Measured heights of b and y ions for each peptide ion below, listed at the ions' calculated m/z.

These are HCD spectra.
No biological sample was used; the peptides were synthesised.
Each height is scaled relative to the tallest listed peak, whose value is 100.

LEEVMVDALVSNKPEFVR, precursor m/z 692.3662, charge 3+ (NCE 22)
175.119/3 "y(1)"
243.134/52 "b(2)"
372.177/24 "b(3)"
445.248/1 "y(7) 2+"
471.245/14 "b(4)"
488.764/1 "y(8) 2+"
538.298/2 "y(9) 2+"
594.840/2 "y(10) 2+"
602.285/5 "b(5)"
630.359/4 "y(11) 2+"
647.351/4 "y(5)"
687.872/21 "y(12) 2+"
737.407/29 "y(13) 2+"
802.927/50 "y(14) 2+"
852.461/32 "y(15) 2+"
916.982/100 "y(16) 2+"
981.504/14 "y(17) 2+"

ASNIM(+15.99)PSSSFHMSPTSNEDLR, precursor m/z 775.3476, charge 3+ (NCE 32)
159.076/7 "b(2)"
175.119/12 "y(1)"
273.119/34 "b(3)"
288.203/68 "y(2)"
386.203/19 "b(4)"
403.230/5 "y(3)"
466.228/3 "y(8) 2+"
533.239/12 "b(5)"
643.793/10 "y(11) 2+"
646.315/4 "y(5)"
733.348/9 "y(6)"
804.356/8 "b(8)"
804.360/8 "y(14) 2+"
834.395/7 "y(7)"
847.876/11 "y(15) 2+"
896.402/100 "y(16) 2+"
931.448/53 "y(8)"
961.406/6 "b(18) 2+"
969.920/19 "y(17) 2+"
1018.480/56 "y(9)"
1026.462/3 "y(18) 2+"
1149.521/38 "y(10)"
1286.579/22 "y(11)"
1433.648/5 "y(12)"
1520.680/3 "y(13)"

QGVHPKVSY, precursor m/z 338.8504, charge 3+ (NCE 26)
182.081/77 "y(1)"
211.611/3 "b(4) 2+"
269.113/36 "y(2)"
297.168/68 "y(5) 2+"
365.698/49 "y(6) 2+"
368.182/4 "y(3)"
373.719/2 "b(7) 2+"
415.232/9 "y(7) 2+"
417.235/16 "b(8) 2+"
422.215/2 "b(4)"
443.743/51 "y(8) 2+"
496.277/12 "y(4)"
519.267/9 "b(5)"
593.329/100 "y(5)"
730.388/8 "y(6)"

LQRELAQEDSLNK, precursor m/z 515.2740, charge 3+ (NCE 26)
131.081/3 "y(2) 2+"
147.113/13 "y(1)"
242.150/18 "b(2)"
261.156/21 "y(2)"
264.150/9 "b(4) 2+"
288.653/3 "y(5) 2+"
320.692/24 "b(5) 2+"
353.174/4 "y(6) 2+"
356.211/31 "b(6) 2+"
374.240/8 "y(3)"
398.251/7 "b(3)"
417.204/20 "y(7) 2+"
420.240/41 "b(7) 2+"
452.722/5 "y(8) 2+"
461.272/29 "y(4)"
484.762/27 "b(8) 2+"
509.264/36 "y(9) 2+"
527.294/22 "b(4)"
542.275/10 "b(9) 2+"
576.299/68 "y(5)"
585.791/9 "b(10) 2+"
640.378/36 "b(5)"
651.836/46 "y(11) 2+"
699.355/7 "b(12) 2+"
705.341/100 "y(6)"
711.415/71 "b(6)"
715.865/41 "y(12) 2+"
833.400/42 "y(7)"
839.473/15 "b(7)"
904.437/16 "y(8)"

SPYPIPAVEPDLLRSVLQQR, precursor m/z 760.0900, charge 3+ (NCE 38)
175.119/13 "y(1)"
185.092/25 "b(2)"
348.155/7 "b(3)"
431.236/2 "y(3)"
445.208/9 "b(4)"
556.849/21 "y(9) 2+"
558.292/2 "b(5)"
662.888/27 "y(11) 2+"
727.410/6 "y(12) 2+"
730.421/4 "y(6)"
776.944/8 "y(13) 2+"
812.462/16 "y(14) 2+"
860.989/100 "y(15) 2+"
917.531/7 "y(16) 2+"
966.057/49 "y(17) 2+"
1047.589/6 "y(18) 2+"
1112.690/4 "y(9)"

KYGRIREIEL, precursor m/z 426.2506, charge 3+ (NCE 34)
132.102/15 "y(1)"
261.145/1 "y(2)"
349.187/1 "b(3)"
387.740/1 "b(6) 2+"
452.262/4 "b(7) 2+"
464.782/1 "y(7) 2+"
493.293/15 "y(8) 2+"
508.804/2 "b(8) 2+"
573.325/6 "b(9) 2+"
574.825/100 "y(9) 2+"
659.372/1 "y(5)"
772.456/1 "y(6)"

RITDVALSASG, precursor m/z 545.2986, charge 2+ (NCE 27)
163.071/96 "y(2)"
234.108/18 "y(3)"
270.192/1 "b(2)"
293.171/1 "b(5) 2+"
321.140/16 "y(4)"
328.690/21 "b(6) 2+"
385.232/38 "b(7) 2+"
428.748/44 "b(8) 2+"
434.225/5 "y(5)"
464.267/5 "b(9) 2+"
486.267/10 "b(4)"
505.262/2 "y(6)"
507.783/23 "b(10) 2+"
585.336/33 "b(5)"
656.373/100 "b(6)"
769.457/91 "b(7)"
856.489/50 "b(8)"
927.526/66 "b(9)"

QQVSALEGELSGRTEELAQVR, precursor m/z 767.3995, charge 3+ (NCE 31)
175.119/8 "y(1)"
257.124/18 "b(2)"
274.187/1 "y(2)"
356.193/5 "b(3)"
473.283/1 "y(4)"
579.815/5 "y(10) 2+"
586.367/5 "y(5)"
623.331/9 "y(11) 2+"
679.873/18 "y(12) 2+"
715.410/3 "y(6)"
744.394/5 "y(13) 2+"
756.389/11 "b(7)"
772.905/60 "y(14) 2+"
837.426/59 "y(15) 2+"
844.452/2 "y(7)"
893.968/55 "y(16) 2+"
929.487/43 "y(17) 2+"
945.500/3 "y(8)"
973.003/100 "y(18) 2+"
1022.537/69 "y(19) 2+"
1086.566/2 "y(20) 2+"

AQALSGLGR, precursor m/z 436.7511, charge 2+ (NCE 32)
175.119/5 "y(1)"
200.103/52 "b(2)"
232.140/3 "y(2)"
245.143/1 "y(5) 2+"
271.140/24 "b(3)"
301.685/1 "y(6) 2+"
345.224/2 "y(3)"
384.224/1 "b(4)"
401.233/1 "y(8) 2+"
402.246/14 "y(4)"
489.278/46 "y(5)"
602.362/36 "y(6)"
673.399/100 "y(7)"
801.458/1 "y(8)"

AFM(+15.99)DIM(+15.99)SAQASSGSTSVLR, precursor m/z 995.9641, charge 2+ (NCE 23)
175.119/28 "y(1)"
288.203/31 "y(2)"
387.271/8 "y(3)"
474.303/11 "y(4)"
481.175/15 "b(4)"
594.259/30 "b(5)"
719.405/28 "y(7)"
741.295/31 "b(6)"
806.437/30 "y(8)"
886.911/40 "y(17) 2+"
893.469/64 "y(9)"
899.364/30 "b(8)"
964.506/100 "y(10)"
1027.422/36 "b(9)"
1092.564/47 "y(11)"
1098.459/28 "b(10)"
1163.601/11 "y(12)"
1185.491/9 "b(11)"
1250.634/47 "y(13)"
1397.669/37 "y(14)"

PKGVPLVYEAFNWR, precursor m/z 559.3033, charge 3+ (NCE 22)
175.119/4 "y(1)"
226.155/4 "b(2)"
296.694/8 "b(6) 2+"
311.658/7 "y(4) 2+"
346.229/33 "b(7) 2+"
347.177/9 "y(5) 2+"
361.198/12 "y(2)"
382.245/16 "b(4)"
411.698/6 "y(6) 2+"
427.760/26 "b(8) 2+"
475.241/30 "y(3)"
492.282/51 "b(9) 2+"
493.230/56 "y(7) 2+"
527.800/42 "b(10) 2+"
542.764/6 "y(8) 2+"
592.382/28 "b(6)"
601.334/6 "b(11) 2+"
622.310/79 "y(4)"
647.833/9 "y(10) 2+"
658.356/4 "b(12) 2+"
691.450/85 "b(7)"
693.347/100 "y(5)"
822.389/56 "y(6)"
854.513/16 "b(8)"
983.556/11 "b(9)"
985.453/50 "y(7)"
1054.593/5 "b(10)"
1084.521/3 "y(8)"

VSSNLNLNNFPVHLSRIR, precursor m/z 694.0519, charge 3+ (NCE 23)
175.119/3 "y(1)"
187.108/19 "b(2)"
388.183/6 "b(4)"
489.304/5 "y(8) 2+"
501.267/12 "b(5)"
615.310/3 "b(6)"
619.859/10 "y(10) 2+"
676.881/43 "y(11) 2+"
728.394/2 "b(7)"
733.423/41 "y(12) 2+"
790.444/100 "y(13) 2+"
846.986/36 "y(14) 2+"
904.008/25 "y(15) 2+"
947.524/76 "y(16) 2+"
991.040/48 "y(17) 2+"